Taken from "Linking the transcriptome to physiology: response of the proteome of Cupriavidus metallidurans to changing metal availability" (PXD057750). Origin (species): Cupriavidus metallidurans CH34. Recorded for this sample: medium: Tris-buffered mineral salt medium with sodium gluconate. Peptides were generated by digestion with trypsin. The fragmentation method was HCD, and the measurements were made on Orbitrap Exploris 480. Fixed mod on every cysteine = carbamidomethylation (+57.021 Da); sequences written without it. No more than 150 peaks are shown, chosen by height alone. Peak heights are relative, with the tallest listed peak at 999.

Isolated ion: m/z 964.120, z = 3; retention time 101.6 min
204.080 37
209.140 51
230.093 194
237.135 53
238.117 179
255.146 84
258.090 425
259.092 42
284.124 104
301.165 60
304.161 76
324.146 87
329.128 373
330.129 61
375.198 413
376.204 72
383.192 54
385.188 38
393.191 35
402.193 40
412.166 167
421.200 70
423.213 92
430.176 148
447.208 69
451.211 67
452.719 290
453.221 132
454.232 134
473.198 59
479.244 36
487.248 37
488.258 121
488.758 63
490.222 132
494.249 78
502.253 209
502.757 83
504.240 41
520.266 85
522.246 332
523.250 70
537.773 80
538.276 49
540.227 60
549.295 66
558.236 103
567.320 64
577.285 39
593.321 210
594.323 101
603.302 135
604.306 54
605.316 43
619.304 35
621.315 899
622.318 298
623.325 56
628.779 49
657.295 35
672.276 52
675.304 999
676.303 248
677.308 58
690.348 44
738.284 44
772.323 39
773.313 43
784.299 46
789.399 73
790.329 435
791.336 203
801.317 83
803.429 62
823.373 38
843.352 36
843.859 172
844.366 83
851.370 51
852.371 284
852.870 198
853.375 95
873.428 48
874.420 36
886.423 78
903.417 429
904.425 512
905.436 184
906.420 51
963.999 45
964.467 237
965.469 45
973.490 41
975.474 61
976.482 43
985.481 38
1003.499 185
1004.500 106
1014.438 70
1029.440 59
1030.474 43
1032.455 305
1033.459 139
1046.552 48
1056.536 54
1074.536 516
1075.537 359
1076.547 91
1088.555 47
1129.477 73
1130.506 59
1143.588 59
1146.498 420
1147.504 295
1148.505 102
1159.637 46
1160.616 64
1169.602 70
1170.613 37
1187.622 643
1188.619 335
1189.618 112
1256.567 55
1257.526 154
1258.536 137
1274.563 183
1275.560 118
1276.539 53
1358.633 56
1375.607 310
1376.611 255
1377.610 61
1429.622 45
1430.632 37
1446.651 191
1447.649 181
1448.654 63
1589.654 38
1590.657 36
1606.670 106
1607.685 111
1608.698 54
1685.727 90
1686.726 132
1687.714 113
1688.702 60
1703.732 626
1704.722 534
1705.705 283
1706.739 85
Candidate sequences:
1. TPWHVPADVALPCATQNELN[Deamidated]GQDAER 99%
Modifications: deamidation on N20 | Elemental formula: C123H188N36O43S | Monoisotopic mass: 2889.3352 Da | Matched intensity: 83% | Bond coverage: 21 of 25 | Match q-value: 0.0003 | Species: Cupriavidus metallidurans | Order taken from the database: T1-W3, P6-A7, G21-Q22
Fragment matches: y2 at 304.161; y3 at 375.198; y4 at 490.222; y6 at 675.304; y7 at 790.329; y8 at 903.417; y9 at 1032.455; y10 at 1146.498; y11 at 1274.563; y12 at 1375.607; y13 at 1446.651; y14 at 1606.670; y15 at 1703.732; y15++ at 852.371; b3 at 385.188; b4 at 522.246; b5 at 621.315; b7 at 789.399; b8 at 904.425; b8++ at 452.719; b9 at 1003.499; b9++ at 502.253; b10 at 1074.536; b10++ at 537.773; b11 at 1187.622; b25++ at 1358.633; y4-NH3 at 473.198; y6-H2O at 657.295; y7-H2O at 772.323; y7-NH3 at 773.313; y9-H2O at 1014.438; y10-NH3 at 1129.477; y11-H2O at 1256.567; y11-NH3 at 1257.526; y11-H2O++ at 628.779; y13-NH3 at 1429.622; y14-NH3 at 1589.654; y15-H2O at 1685.727; y15-NH3 at 1686.726; y15-H2O++ at 843.352; y15-NH3++ at 843.859; b4-H2O at 504.240; b5-H2O at 603.302; b8-H2O at 886.423; b9-H2O at 985.481; b10-H2O at 1056.536; b11-H2O at 1169.602; a4 at 494.249; a5 at 593.321; internal-HV-CO at 209.140; internal-HV at 237.135; internal-PC at 258.090; internal-PAD at 284.124; internal-WH at 324.146; internal-PCA at 329.128; internal-VPAD at 383.192; internal-PWH at 421.200; internal-WHV at 423.213; internal-PCAT at 430.176; internal-PADVA at 454.232; internal-PWHV at 520.266; internal-PCATQ at 558.236; internal-PCATQN at 672.276; internal-PC isotope at 259.092; internal-PCA isotope at 330.129; y3 isotope at 376.204; b8++ isotope at 453.221; b9++ isotope at 502.757; b4 isotope at 523.250; b10++ isotope at 538.276; a5 isotope at 594.323; b5-H2O isotope at 604.306; b5 isotope at 622.318; b5 2nd isotope at 623.325; y6 isotope at 676.303; y6 2nd isotope at 677.308; y7 isotope at 791.336; y15-NH3++ isotope at 844.366; y15++ isotope at 852.870; y15++ 2nd isotope at 853.375; b8 isotope at 905.436; b9 isotope at 1004.500; y9 isotope at 1033.459; b10 isotope at 1075.537; b10 2nd isotope at 1076.547; y10 isotope at 1147.504; y10 2nd isotope at 1148.505; b11-H2O isotope at 1170.613; b11 isotope at 1188.619; b11 2nd isotope at 1189.618; y11-NH3 isotope at 1258.536; y11 isotope at 1275.560; y12 isotope at 1376.611; y12 2nd isotope at 1377.610; y13-NH3 isotope at 1430.632; y13 isotope at 1447.649; y13 2nd isotope at 1448.654; y14-NH3 isotope at 1590.657; y14 isotope at 1607.685; y14 2nd isotope at 1608.698; y15 isotope at 1704.722